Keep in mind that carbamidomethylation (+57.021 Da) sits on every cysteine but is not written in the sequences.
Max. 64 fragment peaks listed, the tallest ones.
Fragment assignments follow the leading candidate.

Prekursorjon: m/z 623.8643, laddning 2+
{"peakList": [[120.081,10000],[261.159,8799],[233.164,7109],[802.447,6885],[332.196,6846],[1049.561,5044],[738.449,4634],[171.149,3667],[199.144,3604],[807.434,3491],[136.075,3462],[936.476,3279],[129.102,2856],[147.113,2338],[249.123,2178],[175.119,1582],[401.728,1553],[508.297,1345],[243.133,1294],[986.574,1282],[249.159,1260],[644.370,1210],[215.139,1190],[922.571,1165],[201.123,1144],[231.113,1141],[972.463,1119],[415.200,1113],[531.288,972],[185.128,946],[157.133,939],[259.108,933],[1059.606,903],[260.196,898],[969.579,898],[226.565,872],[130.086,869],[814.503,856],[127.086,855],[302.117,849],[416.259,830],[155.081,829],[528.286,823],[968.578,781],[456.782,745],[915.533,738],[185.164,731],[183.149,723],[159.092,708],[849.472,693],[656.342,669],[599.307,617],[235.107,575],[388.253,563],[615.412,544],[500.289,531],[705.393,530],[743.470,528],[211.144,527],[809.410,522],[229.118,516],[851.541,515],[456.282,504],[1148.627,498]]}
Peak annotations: y1 147.11; y3 388.25; y6 705.39; y7 802.45; y7 2+ 401.73; y8 915.53; y9 986.57; b2 261.16; b3 332.20; y1-H2O 129.10; y1-NH3 130.09; y7-CH4SO 738.45; y9-CH4SO 922.57; a2 233.16; internal PG-CO 127.09; internal PG 155.08; internal LA-CO 157.13; internal LP-CO 183.15; internal LA 185.13; internal LP 211.14; internal PGM(ox) 302.12; internal LPGM(ox) 415.20; internal PGM(ox)IL 528.29; internal PGM(ox)ILQ 656.34; immonium F 120.08
Sequences that fit:
* FLALPGM(ox)ILQK (prob. 98%)
Formula: C59H99N13O14S
Calculated monoisotopic mass: 1245.7155 Da
Precursor error: -1.2 ppm
Share of listed intensity explained: 55%
Bonds covered: 6 of 10
Organism: Fervidobacterium pennivorans
Stretches of unproven order: F1-L2, G6-I8, L9-Q10
Likely interfering peptide: EFGPAQLEILK/2 at m/z 622.85, with y2 260.20; y5 615.41; y6 743.47; y7 814.50; y9 968.58

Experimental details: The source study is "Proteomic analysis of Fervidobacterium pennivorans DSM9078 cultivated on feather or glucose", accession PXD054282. Biological source: Fervidobacterium pennivorans DSM 9078. The sample: strain: DSM 9078; genome: CP003260. Enzyme used for proteolysis: trypsin. The mass spectrometer used for acquisition was Orbitrap Exploris 480.